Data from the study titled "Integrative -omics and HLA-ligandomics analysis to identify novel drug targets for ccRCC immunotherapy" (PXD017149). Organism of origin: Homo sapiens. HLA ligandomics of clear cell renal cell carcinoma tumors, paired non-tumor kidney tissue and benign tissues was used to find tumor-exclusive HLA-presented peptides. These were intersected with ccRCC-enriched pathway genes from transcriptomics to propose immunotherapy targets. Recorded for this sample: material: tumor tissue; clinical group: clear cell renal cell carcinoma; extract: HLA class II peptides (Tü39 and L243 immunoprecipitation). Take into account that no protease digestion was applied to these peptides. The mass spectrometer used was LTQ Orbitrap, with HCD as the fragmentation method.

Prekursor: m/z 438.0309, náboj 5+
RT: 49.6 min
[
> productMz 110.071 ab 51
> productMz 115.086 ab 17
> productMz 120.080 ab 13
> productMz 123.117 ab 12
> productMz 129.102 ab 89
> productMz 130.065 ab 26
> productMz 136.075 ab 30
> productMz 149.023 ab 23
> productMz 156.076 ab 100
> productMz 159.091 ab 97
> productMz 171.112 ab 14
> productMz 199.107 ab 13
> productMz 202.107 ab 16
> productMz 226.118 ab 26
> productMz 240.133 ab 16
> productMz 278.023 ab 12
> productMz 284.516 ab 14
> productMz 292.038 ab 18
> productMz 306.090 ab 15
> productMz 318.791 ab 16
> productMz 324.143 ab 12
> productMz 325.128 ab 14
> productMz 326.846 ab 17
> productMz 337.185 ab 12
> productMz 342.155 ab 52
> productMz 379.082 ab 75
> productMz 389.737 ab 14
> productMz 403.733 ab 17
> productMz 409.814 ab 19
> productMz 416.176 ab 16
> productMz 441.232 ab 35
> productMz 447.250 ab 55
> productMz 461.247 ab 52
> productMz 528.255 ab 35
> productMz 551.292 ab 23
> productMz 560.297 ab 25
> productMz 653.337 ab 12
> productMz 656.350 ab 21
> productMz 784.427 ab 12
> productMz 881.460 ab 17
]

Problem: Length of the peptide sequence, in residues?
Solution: 18 amino acid residues.

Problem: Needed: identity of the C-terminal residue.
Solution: H, that is, histidine.

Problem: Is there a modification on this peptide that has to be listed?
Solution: The answer is no.

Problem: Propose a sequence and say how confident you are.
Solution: DGKDVLRHPTWPQKSVWH
Reliability: 0.99

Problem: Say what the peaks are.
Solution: y1 (156.08) | y2 (342.16) | y4 (528.26) | y5 (656.35) | y7 (881.46) | b4 (416.18) | b7 (784.43) | b8++ (461.25) | b10++ (560.30) | b11++ (653.34) | y2-H2O (324.14) | b10-H2O++ (551.29) | int(PT-CO) (171.11) | int(PT) (199.11) | int(PQ) (226.12) | imm(H) (110.07) | imm(W) (159.09)

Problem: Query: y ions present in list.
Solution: y1, y2, y4, y5 and y7.

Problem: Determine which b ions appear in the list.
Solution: b4, b7, b8, b10 and b11.